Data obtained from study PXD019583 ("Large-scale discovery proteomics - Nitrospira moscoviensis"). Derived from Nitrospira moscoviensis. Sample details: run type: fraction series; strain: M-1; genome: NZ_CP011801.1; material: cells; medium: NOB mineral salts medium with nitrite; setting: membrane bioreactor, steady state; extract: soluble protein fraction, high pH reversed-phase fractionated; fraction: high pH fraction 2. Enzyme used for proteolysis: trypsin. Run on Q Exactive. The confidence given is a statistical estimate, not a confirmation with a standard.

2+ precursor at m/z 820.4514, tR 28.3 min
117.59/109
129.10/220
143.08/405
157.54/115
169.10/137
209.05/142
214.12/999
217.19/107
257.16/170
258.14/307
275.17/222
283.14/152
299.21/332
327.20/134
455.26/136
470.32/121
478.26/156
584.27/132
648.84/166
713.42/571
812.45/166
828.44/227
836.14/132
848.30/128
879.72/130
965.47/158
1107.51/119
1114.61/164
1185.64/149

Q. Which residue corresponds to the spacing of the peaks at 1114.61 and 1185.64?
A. A difference of 71.03 is observed; it matches alanine (A), residue mass 71.04.

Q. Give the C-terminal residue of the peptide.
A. Lysine, K.

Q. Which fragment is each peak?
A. 214.12 (b3); 713.42 (y6); 143.08 (b2); 299.21 (a4); 258.14 (y2-NH3); 828.44 (y7); 275.17 (y2); 129.10 (y1-H2O); 257.16 (y2-H2O); 648.84 (y12-NH3++); 1114.61 (y10); 1185.64 (y11); 455.26 (b5); 327.20 (b4)

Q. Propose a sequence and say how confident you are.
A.
#1 AAAIQATGKDPELVQK [confident]

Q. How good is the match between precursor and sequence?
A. m/z (calc) = 820.4543; error = -3.6 ppm.